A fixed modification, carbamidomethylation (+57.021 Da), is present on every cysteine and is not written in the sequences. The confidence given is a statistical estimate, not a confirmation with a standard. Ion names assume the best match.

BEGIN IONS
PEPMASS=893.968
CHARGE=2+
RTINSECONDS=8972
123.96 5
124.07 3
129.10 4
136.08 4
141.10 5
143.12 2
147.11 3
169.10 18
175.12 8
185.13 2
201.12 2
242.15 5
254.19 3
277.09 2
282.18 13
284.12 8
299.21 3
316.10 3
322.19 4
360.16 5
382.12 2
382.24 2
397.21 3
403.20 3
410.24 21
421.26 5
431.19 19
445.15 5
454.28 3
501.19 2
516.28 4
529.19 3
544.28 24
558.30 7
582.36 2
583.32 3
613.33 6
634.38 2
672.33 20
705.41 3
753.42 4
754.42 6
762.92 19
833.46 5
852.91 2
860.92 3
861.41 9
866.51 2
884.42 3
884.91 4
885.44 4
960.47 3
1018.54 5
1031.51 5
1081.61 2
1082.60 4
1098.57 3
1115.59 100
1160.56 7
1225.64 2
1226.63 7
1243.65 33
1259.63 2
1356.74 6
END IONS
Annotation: 175.12 -> y1 | 322.19 -> y2 | 421.26 -> y3 | 705.41 -> y6 | 833.46 -> y7 | 1018.54 -> y9 | 1115.59 -> y10 | 558.30 -> y10^2 | 1243.65 -> y11 | 1356.74 -> y12 | 762.92 -> y14^2 | 360.16 -> b3 | 431.19 -> b4 | 544.28 -> b5 | 672.33 -> b6 | 1098.57 -> y10-NH3 | 1226.63 -> y11-NH3 | 403.20 -> a4 | 516.28 -> a5 | 141.10 -> PA-CO internal | 169.10 -> PA internal | 185.13 -> AI internal | 242.15 -> IQ internal | 282.18 -> PAI internal | 284.12 -> DPA internal | 397.21 -> DPAI internal | 410.24 -> PAIQ internal
First choice: FDPAIQPGQQANVVFR
Match confidence: 0.99
Modifications: none
Elemental formula: C81H123N23O23
Intensity explained: 73%
Bonds covered: 11 of 15
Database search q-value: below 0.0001

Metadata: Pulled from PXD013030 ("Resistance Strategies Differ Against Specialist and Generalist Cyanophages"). Experimental condition: organism: Synechococcus; treatment: cyanophage infection. The peptides come from proteins digested with trypsin. These are HCD spectra acquired on Q Exactive.